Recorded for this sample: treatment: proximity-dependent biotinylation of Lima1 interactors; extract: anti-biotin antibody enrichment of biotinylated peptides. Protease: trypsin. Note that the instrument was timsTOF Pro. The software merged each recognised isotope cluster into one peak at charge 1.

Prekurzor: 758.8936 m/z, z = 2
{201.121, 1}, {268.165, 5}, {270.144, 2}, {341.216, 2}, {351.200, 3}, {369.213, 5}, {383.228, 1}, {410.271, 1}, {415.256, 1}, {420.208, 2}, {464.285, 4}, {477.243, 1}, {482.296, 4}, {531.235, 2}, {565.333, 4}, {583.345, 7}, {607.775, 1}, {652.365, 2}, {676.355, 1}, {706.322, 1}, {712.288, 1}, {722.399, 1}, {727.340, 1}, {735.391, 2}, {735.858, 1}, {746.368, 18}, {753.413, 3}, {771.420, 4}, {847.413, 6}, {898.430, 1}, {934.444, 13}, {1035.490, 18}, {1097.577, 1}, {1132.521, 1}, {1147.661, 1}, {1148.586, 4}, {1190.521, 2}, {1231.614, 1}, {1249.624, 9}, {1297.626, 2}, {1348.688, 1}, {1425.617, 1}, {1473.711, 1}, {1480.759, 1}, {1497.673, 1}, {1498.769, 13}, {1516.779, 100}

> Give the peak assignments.
420.21 = y4; 746.37 = y7 +PTQ; 847.41 = y8 +T; 934.44 = y9 +S; 1035.49 = y10 +T; 1148.59 = y11 +L; 1249.62 = y12 +T; 1348.69 = y13 +V; 268.17 = b3 +PAV; 369.21 = b4 +T; 482.30 = b5 +L; 583.35 = b6 +T; 771.42 = b8 +ST; 1097.58 = b11 +PTQ; 531.24 = y5-NH3; 1231.61 = y12-H2O; 351.20 = b4-H2O; 464.29 = b5-H2O; 565.33 = b6-H2O; 652.37 = b7-H2O; 753.41 = b8-H2O; 341.22 = a4; 1516.78 = prec; 201.12 = VT internal; 415.26 = VTLT internal

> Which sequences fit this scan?
#1 PAVTLTSTPTQGESK (99%)

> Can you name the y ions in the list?
y4, y7, y8, y9, y10, y11, y12 and y13.

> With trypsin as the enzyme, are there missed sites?
Missed sites: 0.